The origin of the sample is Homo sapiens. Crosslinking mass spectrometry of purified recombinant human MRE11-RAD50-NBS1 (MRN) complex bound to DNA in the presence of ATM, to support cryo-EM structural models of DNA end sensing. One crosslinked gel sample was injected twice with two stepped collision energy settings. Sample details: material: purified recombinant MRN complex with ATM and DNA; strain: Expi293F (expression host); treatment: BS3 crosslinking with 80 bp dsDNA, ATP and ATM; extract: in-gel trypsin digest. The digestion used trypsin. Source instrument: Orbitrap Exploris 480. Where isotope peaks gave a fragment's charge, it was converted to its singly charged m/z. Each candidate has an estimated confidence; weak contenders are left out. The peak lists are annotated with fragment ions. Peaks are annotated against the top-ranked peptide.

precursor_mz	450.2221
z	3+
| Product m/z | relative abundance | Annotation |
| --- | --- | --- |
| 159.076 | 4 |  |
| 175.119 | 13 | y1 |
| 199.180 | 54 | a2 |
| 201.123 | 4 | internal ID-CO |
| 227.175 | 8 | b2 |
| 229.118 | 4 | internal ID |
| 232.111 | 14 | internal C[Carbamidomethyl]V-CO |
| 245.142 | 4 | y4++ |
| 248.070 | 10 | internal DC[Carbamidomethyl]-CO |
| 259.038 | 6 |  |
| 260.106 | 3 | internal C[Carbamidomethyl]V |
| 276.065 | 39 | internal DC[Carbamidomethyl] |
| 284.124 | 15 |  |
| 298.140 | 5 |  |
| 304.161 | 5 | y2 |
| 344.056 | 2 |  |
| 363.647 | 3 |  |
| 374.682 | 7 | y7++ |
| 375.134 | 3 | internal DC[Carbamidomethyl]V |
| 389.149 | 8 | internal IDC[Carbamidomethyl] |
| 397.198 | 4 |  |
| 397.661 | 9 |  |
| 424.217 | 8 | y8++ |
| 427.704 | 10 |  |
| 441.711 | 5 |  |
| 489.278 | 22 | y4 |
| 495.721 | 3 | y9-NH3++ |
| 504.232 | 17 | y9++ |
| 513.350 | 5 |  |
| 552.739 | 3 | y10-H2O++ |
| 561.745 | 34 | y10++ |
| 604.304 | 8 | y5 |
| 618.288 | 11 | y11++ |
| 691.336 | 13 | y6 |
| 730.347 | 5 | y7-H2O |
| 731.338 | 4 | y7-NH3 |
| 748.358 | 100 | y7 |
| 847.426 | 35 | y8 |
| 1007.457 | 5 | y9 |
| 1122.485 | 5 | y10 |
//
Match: IIDC[Carbamidomethyl]VGSDGKER (0.99)
Modifications: carbamidomethylation on C4 | Monoisotopic mass: 1347.6453 Da | Mass error: -0.6 ppm | Bond coverage: 10 of 11 | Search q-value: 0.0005 | Protein's organism: Homo sapiens